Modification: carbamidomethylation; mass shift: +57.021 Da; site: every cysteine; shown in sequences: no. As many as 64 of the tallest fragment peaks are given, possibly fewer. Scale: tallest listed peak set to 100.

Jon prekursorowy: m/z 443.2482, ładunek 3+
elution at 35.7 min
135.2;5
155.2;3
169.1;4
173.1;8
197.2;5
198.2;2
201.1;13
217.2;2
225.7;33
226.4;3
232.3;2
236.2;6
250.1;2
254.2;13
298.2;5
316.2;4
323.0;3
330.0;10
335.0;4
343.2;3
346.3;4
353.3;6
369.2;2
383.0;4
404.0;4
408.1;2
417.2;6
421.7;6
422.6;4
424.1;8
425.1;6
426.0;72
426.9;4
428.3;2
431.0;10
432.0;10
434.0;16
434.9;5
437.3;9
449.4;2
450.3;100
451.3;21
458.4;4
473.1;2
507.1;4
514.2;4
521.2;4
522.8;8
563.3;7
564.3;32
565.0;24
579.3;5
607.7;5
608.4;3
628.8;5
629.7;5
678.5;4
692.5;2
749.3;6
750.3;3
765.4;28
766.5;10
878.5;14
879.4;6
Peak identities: 254.2 (y2), 353.3 (y3), 563.3 (y5), 564.3 (y9^2), 628.8 (y10^2), 201.1 (b2), 316.2 (b3), 765.4 (b6), 135.2 (y1-H2O), 173.1 (a2), 225.7 (b4^2 or y4^2), 431.0 (b7-H2O^2 or y7-H2O^2), 450.3 (y4 or b4), 878.5 (y7 or b7), 437.3 (parent-H2O^3), 766.5 (b6 iso1)
Possible peptides: {"AEDK(+6)EWIPVTK(+6)": "very strong"}
Molecular formula: C48[13C]12H94N14O19
Precursor mass error: +0.4 ppm
Backbone bonds with an ion: 6 of 10
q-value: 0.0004
Protein: Small ribosomal subunit protein uS5 (Rps2, P25444)
Protein positions: 55-65
Observed mass: 1326.723 Da
Stretches of unproven order: K4-W6, I7-P8, T10-K11

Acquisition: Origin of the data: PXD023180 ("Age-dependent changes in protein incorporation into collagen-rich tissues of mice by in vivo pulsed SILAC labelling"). The sample analysed here came from Mus musculus. Sample details: treatment: pulsed SILAC heavy lysine diet. For digestion, trypsin was used. The technique used to fragment the peptides was CID. Fragment masses are of low resolution, good to about 0.5 m/z.